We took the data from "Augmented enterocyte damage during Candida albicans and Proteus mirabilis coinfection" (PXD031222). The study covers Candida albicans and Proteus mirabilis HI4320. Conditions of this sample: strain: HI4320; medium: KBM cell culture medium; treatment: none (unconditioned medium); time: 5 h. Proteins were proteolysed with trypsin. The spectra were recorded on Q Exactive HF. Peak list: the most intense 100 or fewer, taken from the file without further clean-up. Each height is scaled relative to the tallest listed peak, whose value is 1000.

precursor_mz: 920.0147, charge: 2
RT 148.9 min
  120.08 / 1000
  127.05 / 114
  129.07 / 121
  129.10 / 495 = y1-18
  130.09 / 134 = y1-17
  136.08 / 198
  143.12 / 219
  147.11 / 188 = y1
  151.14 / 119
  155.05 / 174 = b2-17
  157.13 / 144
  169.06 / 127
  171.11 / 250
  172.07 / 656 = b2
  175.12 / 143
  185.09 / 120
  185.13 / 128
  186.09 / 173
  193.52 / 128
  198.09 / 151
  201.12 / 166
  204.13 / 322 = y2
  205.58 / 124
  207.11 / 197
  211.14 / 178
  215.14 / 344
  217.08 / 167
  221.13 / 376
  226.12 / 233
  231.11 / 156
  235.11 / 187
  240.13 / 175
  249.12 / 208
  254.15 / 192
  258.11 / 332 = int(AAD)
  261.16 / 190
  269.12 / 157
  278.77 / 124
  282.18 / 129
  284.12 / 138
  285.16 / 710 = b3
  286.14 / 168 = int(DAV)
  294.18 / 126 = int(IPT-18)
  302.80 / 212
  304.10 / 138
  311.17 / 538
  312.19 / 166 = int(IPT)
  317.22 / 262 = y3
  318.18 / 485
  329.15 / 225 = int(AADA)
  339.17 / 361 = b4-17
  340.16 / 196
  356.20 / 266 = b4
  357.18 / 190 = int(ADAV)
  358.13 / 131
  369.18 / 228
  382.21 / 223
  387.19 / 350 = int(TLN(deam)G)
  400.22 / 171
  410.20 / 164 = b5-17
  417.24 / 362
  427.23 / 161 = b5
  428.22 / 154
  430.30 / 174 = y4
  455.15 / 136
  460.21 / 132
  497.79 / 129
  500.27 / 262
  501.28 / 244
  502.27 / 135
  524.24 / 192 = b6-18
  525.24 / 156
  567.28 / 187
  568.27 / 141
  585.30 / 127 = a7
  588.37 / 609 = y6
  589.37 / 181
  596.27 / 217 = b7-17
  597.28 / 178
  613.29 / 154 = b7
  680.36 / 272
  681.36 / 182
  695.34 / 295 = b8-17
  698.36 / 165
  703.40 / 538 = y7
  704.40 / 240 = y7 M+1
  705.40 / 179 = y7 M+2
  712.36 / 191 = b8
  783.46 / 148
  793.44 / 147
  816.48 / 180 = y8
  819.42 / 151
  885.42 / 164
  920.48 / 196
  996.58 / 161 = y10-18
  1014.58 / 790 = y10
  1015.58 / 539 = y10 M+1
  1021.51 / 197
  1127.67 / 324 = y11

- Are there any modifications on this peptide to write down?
  Yes, the peptide bears deamidation on N13.

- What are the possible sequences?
  GNLAADAVIPTLN(deam)GTLIGK
Probability: 0.99
Other candidates: none

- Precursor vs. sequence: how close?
  Computed m/z 920.0147, giving 0.0 ppm error.

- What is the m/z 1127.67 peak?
  The peak at m/z 1127.67 belongs to y11, i.e. the last 11 residues (IPTLNGTLIGK), charge 1+.

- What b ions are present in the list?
  b2, b3, b4, b5, b7 and b8.